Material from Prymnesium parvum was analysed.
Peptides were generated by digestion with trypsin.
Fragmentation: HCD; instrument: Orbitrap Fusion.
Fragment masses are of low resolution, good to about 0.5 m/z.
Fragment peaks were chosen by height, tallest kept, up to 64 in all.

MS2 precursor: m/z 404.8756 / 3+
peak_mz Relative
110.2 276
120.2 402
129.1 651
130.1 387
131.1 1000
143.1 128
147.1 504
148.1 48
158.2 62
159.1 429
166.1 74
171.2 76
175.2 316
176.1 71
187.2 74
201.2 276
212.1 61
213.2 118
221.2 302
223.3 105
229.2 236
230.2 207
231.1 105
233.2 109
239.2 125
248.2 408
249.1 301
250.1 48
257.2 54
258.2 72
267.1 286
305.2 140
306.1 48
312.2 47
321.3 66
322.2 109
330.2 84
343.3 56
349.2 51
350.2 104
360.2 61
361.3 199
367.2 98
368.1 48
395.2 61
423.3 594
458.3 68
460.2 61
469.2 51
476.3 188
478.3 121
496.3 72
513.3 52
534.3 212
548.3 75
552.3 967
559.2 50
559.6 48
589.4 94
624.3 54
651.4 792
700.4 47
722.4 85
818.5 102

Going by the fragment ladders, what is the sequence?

The precursor m/z of 404.8756 at charge 3+ translates to a neutral mass of 1211.605 Da.

y series, read from the C-terminus, starting from water plus a proton (19.018):
y1 147.1: +128.1 = K/Q
y2 248.2: +101.1 = T
y3 361.3: +113.1 = L/I
y4 476.3: +115.0 = D
y5 589.4: +113.1 = L/I
y7 818.5: +229.1 = a gap (could be D + N, or K/Q + T, in either order)
Step from the last y ion to MH+: 394.1 = a gap, not read here

Here is the b series, read from the N-terminus and starting from a proton (1.007):
b 129.1: +128.1 = a gap (could be K/Q, or A + G, in either order)
b 258.2: +129.1 = E
b 395.2: +137.0 = H
b 496.3: +101.1 = T
b 624.3: +128.0 = K/Q

These steps get as far as (128.1 Da)EHT(K/Q)LDLT(K/Q), leaving the gaps open. Any L could be I.

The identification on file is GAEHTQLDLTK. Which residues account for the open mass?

128.1 = GA (calculated 128.059)
Total: 1211.615 Da calculated, 1211.605 Da from the precursor.

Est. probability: 99%
Fragment assignments:
110.2: Imm-H
129.1: b2
147.1: y1
248.2: y2
258.2: b3
343.3: y3-H2O
350.2: y6-H2O++
361.3: y3
367.2: a4
395.2: b4
458.3: y4-H2O
476.3: y4
478.3: y8++
496.3: b5
589.4: y5
624.3: b6
700.4: y6-NH3
818.5: y7